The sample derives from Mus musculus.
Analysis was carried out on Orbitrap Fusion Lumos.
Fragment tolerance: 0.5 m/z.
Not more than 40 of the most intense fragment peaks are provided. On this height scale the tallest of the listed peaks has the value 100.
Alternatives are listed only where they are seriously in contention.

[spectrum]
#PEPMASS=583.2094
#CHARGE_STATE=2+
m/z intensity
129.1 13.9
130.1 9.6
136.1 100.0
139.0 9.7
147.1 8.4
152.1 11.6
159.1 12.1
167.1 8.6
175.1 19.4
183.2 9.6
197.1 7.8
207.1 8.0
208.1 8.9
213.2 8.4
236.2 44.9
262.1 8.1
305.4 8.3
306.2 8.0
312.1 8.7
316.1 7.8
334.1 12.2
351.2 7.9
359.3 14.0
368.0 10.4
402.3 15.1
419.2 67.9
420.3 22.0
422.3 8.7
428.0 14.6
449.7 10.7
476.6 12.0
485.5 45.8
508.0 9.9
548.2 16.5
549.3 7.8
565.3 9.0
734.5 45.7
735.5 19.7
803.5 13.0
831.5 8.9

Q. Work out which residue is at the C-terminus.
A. Arginine (R)

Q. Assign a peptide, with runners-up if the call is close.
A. S[Phospho]PS[Phospho]WEPFR (99%)

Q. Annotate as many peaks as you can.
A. 175.1 is y1; 419.2 is y3; 548.2 is y4; 734.5 is y5; 368.0 is y5^2; 803.5 is y6-98; 167.1 is b2-98; 334.1 is b3-98; 402.3 is y3-17 or y6-98^2; 159.1 is Imm-W; 420.3 is y3+i; 549.3 is y4+i; 735.5 is y5+i

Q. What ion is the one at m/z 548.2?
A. m/z 548.2 is labelled y4, which refers to the last 4 residues (EPFR), charge 1+.

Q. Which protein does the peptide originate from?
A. Heat shock protein beta-1 (Hspb1, P14602), residues 13 to 20.

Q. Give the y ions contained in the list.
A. y1, y3, y4 and y5.